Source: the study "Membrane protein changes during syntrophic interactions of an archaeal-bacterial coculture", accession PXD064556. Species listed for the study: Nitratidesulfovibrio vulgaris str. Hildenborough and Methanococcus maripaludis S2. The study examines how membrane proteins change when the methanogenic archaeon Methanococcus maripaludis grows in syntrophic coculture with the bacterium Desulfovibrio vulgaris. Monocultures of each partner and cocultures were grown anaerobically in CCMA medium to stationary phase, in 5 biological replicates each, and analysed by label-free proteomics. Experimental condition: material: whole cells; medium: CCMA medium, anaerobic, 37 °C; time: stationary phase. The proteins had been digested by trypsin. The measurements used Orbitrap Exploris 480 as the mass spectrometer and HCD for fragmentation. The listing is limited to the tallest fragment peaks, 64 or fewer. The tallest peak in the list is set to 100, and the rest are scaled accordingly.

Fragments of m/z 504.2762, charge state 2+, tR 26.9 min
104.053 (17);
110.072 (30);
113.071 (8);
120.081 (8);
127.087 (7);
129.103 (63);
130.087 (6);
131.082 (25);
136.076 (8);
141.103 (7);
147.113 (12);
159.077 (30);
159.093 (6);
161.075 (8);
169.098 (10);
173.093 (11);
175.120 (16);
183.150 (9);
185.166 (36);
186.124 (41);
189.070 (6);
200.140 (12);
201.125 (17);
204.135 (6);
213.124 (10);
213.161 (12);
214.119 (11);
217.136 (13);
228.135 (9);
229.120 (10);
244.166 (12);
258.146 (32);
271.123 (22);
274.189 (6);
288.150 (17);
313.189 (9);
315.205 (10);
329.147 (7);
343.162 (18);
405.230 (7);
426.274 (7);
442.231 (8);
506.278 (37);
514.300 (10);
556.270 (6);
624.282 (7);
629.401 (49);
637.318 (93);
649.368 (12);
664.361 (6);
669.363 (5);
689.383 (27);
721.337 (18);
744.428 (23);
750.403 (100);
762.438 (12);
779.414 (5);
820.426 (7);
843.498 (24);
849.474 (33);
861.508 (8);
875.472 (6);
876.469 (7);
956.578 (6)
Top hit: SAVLMTMVR
Probability correct: 0.99
PTMs: none | Elemental formula: C42H78N12O12S2 | Bonds covered: 7 of 8 | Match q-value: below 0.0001 | From protein: Response regulator (DVU_1451, Q72C33) | Position in protein: 213-221 | Taxon: Nitratidesulfovibrio vulgaris | Observed mass: 1006.538 Da
Interpreted peaks:
104.053 (17) = M immonium;
110.072 (30) = ?;
113.071 (8) = ?;
120.081 (8) = ?;
127.087 (7) = ?;
129.103 (63) = ?;
130.087 (6) = ?;
131.082 (25) = a2;
136.076 (8) = ?;
141.103 (7) = ?;
147.113 (12) = ?;
159.077 (30) = b2;
159.093 (6) = ?;
161.075 (8) = ?;
169.098 (10) = ?;
173.093 (11) = ?;
175.120 (16) = y1;
183.150 (9) = ?;
185.166 (36) = ?;
186.124 (41) = ?;
189.070 (6) = ?;
200.140 (12) = ?;
201.125 (17) = ?;
204.135 (6) = ?;
213.124 (10) = ?;
213.161 (12) = ?;
214.119 (11) = ?;
217.136 (13) = ?;
228.135 (9) = ?;
229.120 (10) = ?;
244.166 (12) = ?;
258.146 (32) = b3;
271.123 (22) = ?;
274.189 (6) = y2;
288.150 (17) = ?;
313.189 (9) = ?;
315.205 (10) = ?;
329.147 (7) = ?;
343.162 (18) = ?;
405.230 (7) = y3;
426.274 (7) = ?;
442.231 (8) = ?;
506.278 (37) = y4;
514.300 (10) = ?;
556.270 (6) = ?;
624.282 (7) = ?;
629.401 (49) = ?;
637.318 (93) = y5;
649.368 (12) = ?;
664.361 (6) = ?;
669.363 (5) = ?;
689.383 (27) = ?;
721.337 (18) = ?;
744.428 (23) = ?;
750.403 (100) = y6;
762.438 (12) = ?;
779.414 (5) = ?;
820.426 (7) = ?;
843.498 (24) = ?;
849.474 (33) = y7;
861.508 (8) = ?;
875.472 (6) = ?;
876.469 (7) = ?;
956.578 (6) = ?
Probably co-isolated: NVDINIVDPSKIGK [z=3] - y1 147.113, y2 204.135, b2 214.119, b3 329.147, b4 442.231, y6 629.401, b6 669.363, y7 744.428, y8 843.498, y9 956.578